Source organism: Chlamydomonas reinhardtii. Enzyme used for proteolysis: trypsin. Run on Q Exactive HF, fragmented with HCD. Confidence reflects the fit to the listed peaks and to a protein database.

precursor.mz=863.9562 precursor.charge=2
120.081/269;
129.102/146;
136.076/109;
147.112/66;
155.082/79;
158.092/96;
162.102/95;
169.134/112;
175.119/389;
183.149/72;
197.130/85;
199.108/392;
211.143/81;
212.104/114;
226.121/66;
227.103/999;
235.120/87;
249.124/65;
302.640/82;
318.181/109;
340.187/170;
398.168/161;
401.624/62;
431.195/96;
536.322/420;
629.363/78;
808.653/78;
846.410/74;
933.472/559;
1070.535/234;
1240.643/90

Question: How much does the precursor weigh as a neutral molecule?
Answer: In daltons, 1725.898, from (m/z − 1.00728) × 2.

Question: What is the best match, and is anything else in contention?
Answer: PEIFGLHPNADITFR
Estimated probability: 99%

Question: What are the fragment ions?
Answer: 120.081 is F immonium, 158.092 is y1-NH3, 175.119 is y1, 199.108 is a2, 212.104 is int(PN), 227.103 is b2, 235.120 is int(HP), 249.124 is int(TF), 318.181 is int(IFG), 340.187 is b3, 398.168 is int(PNAD), 536.322 is y4, 933.472 is y8, 1070.535 is y9, 1240.643 is y11

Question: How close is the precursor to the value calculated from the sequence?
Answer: A theoretical m/z of 863.9492 puts the error at +8.1 ppm.

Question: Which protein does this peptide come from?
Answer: Dynein gamma chain, flagellar outer arm (ODA2, Q39575), residues 4166 to 4180 (shared; other genes: 1).

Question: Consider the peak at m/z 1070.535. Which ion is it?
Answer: m/z 1070.535 is assigned as y9, that is, the last 9 residues (HPNADITFR), charge 1+.